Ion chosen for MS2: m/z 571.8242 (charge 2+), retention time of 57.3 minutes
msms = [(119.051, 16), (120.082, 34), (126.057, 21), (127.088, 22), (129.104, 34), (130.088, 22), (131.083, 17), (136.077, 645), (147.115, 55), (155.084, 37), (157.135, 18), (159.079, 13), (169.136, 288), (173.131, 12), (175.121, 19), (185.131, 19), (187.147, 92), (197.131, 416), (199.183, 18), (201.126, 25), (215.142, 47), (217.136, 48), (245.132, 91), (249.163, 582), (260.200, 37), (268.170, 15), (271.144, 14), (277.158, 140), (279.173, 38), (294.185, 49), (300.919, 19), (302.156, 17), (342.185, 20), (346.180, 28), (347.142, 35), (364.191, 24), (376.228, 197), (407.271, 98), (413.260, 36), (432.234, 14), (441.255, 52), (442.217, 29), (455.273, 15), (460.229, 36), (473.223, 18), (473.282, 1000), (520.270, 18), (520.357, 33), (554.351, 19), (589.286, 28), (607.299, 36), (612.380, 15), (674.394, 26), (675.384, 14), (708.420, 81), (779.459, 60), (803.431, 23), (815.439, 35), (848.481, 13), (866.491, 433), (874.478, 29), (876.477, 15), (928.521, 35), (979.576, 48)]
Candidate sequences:
#1 YLSAGMIFLK (0.99)
PTMs: none
Elemental formula: C55H87N11O13S
Monoisotopic mass: 1141.6206 Da
Bond coverage: 8 of 9
Measured neutral mass: 1141.634 Da
Cleavage: one end was not made by the enzyme
Fragment matches:
147.115,y1
260.200,y2
407.271,y3
520.357,y4
708.420,y6
779.459,y7
866.491,y8
979.576,y9
277.158,b2
364.191,b3
129.104,y1-18
130.088,y1-17
848.481,y8-18
346.180,b3-18
249.163,a2
131.083,internal SA-28
159.079,internal SA
173.131,internal LS-28
201.126,internal LS
302.156,internal GMI
347.142,internal SAGM
120.082,immonium F
136.077,immonium Y

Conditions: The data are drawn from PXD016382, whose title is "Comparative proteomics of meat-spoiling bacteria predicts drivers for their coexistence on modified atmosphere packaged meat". Proteolysis: trypsin. Run on Q Exactive HF-X, fragmented with HCD.